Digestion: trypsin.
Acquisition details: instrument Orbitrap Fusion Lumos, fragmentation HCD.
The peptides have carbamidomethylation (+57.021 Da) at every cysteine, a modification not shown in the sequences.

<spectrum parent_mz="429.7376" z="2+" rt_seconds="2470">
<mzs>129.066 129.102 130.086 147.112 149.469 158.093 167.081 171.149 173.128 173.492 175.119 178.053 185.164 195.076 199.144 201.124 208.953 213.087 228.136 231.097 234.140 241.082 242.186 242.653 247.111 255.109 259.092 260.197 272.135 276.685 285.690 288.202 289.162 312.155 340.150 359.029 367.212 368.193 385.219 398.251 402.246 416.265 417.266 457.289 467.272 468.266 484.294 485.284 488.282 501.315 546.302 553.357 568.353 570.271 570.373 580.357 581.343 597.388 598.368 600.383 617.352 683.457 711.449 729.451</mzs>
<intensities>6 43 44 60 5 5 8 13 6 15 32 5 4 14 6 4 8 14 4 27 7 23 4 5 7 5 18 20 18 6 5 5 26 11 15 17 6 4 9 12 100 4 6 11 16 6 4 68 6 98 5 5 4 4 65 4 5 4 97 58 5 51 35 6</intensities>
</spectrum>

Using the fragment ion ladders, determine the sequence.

A precursor at m/z 429.7376 with charge 2+ means a neutral mass of 857.461 Da.

y ions in order from the C-terminus, measured from water plus a proton (19.018):
y1 175.119: +156.101 = R
y2 289.162: +114.043 = N
y3 402.246: +113.084 = L/I
y4 501.315: +99.069 = V
y5 600.383: +99.068 = V
Difference between MH+ and the last y ion: 258.08 = perhaps E + E

These singly charged ions give only part of the sequence: <gap 258.08>VVLNR. L is written for L/I.

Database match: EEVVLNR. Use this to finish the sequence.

258.08 = EE (calculated 258.085)
The peptide's calculated mass is 857.461 Da.

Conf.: 99%
What each peak is: y1-NH3 158.09; y1 175.12; a2 231.10; b2-H2O 241.08; b2 259.09; y2-NH3 272.14; y2 289.16; b3-H2O 340.15; y3-NH3 385.22; y3 402.25; y4 501.32; y5 600.38